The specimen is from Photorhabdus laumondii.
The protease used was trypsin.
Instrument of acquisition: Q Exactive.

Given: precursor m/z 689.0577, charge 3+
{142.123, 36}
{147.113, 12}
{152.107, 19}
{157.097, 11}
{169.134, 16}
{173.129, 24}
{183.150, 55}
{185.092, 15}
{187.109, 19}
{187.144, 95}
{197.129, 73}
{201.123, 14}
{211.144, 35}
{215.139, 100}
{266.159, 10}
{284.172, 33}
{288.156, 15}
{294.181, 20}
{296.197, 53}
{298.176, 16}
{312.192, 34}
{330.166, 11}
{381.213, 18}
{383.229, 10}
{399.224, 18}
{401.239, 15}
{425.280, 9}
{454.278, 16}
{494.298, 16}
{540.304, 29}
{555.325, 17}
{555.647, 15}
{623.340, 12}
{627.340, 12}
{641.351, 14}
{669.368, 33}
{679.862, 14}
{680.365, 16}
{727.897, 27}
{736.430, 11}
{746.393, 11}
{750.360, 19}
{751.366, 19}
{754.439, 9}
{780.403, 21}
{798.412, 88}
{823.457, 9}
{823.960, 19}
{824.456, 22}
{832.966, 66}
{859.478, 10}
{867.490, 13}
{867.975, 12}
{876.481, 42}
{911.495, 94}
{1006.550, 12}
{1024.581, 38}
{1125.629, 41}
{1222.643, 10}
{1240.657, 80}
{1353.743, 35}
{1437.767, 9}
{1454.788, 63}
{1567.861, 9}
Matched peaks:
- y1, 147.113
- y2, 284.172
- y4, 454.278
- y5, 555.325
- y6, 669.368
- y7, 798.412
- y8, 911.495
- y9, 1024.581
- y10, 1125.629
- y11, 1240.657
- y12, 1353.743
- y13, 1454.788
- y13++, 727.897
- y14, 1567.861
- y15++, 832.966
- y16++, 876.481
- b2, 215.139
- b4, 401.239
- y2-H2O, 266.159
- y7-H2O, 780.403
- y11-H2O, 1222.643
- y13-NH3, 1437.767
- y15-H2O++, 823.960
- y15-NH3++, 824.456
- y16-NH3++, 867.975
- b2-H2O, 197.129
- b3-H2O, 296.197
- b4-H2O, 383.229
- a2, 187.144
- int(SP-CO), 157.097
- int(TV-CO), 173.129
- int(PI-CO), 183.150
- int(SP), 185.092
- int(VS), 187.109
- int(TV), 201.123
- int(PI), 211.144
- int(TVS), 288.156
- int(PIT-H2O), 294.181
- int(SPI), 298.176
- int(PIT), 312.192
- int(TLD), 330.166
- int(SPIT), 399.224
- int(PITL), 425.280
- int(PITLD), 540.304
- int(PITLDT), 641.351
Call: LTVSPITLDTLIENTGLHK (0.99)
Modifications: none; Molecular formula: C92H157N23O30; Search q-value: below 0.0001; Taxon: Photorhabdus laumondii; Observed mass: 2064.151 Da